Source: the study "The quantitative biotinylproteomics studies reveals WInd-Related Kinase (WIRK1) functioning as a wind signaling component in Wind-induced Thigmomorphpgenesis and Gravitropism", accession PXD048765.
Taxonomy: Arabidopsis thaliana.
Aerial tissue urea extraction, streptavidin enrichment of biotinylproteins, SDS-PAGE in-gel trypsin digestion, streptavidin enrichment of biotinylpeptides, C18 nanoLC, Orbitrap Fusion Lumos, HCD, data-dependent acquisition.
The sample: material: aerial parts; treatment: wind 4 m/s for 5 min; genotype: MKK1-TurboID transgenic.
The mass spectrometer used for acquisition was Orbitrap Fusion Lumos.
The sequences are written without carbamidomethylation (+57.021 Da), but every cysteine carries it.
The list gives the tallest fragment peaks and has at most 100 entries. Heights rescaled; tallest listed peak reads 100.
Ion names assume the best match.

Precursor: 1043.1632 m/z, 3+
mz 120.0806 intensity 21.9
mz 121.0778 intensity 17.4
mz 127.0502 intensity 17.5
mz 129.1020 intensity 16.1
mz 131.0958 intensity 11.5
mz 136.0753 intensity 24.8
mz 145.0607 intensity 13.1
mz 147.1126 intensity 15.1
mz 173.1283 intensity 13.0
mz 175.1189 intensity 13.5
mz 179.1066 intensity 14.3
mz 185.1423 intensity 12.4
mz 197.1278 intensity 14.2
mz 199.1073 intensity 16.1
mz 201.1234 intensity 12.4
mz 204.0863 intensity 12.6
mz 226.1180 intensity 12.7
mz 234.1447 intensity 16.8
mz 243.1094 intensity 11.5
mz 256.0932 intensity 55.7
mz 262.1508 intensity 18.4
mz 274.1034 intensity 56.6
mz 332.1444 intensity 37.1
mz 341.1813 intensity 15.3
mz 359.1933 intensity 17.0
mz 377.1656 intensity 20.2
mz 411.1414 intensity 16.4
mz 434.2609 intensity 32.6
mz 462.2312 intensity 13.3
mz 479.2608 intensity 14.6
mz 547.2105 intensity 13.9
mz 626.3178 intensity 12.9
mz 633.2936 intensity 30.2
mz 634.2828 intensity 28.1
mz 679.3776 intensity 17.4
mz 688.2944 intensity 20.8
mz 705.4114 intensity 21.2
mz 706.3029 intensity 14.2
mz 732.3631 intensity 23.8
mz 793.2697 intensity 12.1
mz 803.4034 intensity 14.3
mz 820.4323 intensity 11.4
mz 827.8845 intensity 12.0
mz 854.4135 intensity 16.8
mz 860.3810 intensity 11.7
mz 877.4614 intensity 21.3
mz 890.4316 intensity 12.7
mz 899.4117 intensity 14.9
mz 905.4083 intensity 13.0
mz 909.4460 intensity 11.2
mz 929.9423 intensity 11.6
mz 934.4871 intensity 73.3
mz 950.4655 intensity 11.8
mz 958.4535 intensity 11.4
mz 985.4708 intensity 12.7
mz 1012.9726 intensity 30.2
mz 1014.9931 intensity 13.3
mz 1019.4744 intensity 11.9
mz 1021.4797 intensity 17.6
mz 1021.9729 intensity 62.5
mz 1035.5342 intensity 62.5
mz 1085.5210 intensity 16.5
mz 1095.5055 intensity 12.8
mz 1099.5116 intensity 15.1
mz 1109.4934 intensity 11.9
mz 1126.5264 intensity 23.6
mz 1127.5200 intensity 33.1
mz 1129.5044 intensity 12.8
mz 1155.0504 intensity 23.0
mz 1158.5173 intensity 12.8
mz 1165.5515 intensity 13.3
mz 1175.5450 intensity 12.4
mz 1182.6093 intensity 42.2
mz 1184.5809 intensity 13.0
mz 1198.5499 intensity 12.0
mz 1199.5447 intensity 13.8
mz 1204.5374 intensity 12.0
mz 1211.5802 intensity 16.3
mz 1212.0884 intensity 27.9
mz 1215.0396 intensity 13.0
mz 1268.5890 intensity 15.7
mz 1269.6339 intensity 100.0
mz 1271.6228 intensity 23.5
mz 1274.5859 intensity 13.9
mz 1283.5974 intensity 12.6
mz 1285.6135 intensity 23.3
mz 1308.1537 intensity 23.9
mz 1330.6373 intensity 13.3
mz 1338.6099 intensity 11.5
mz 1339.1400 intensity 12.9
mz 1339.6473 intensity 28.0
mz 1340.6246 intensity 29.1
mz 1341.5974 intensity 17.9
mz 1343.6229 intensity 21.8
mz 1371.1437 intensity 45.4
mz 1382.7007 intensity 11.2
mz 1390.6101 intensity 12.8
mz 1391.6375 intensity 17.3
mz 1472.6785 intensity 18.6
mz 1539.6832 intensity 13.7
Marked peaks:
120.0806 immonium F
127.0502 b2-H2O
129.1020 y1-H2O
145.0607 b2
147.1126 y1
173.1283 internal IS-CO
201.1234 internal IS
234.1447 y2
256.0932 b3-H2O
274.1034 b3
359.1933 internal TGIS
434.2609 y4
626.3178 y13-H2O^2+
688.2944 b7-H2O
705.4114 y7
706.3029 b7
803.4034 y8-NH3
820.4323 y8
877.4614 y9
929.9423 b17^2+
934.4871 y10
1035.5342 y11
1095.5055 y21-H2O^2+
1155.0504 y22^2+
1165.5515 y12-NH3
1182.6093 y12
1204.5374 b11
1211.5802 y23^2+
1212.0884 y23^2+ 13C
1269.6339 y13
1338.6099 b26-H2O^2+
1339.1400 y26-CH4SO^2+
1339.6473 y26-CH4SO^2+ 13C
1371.1437 y26^2+
1382.7007 y14
Interpretation: GSEIGDFLTM(ox)HPAVNCISFTGGDTGISISK - high, 99%
Mods: oxidation on M10 | Chemical formula: C134H211N35O47S2 | Monoisotopic mass: 3126.4638 Da | Precursor error: +1.3 ppm | Explained intensity: 44% | Organism: Arabidopsis thaliana | Measured neutral mass: 3126.468 Da | Residues whose order the peaks leave open: G1-S2, G5-F7, T9-H11, P12-C16, T24-I26, S27-I28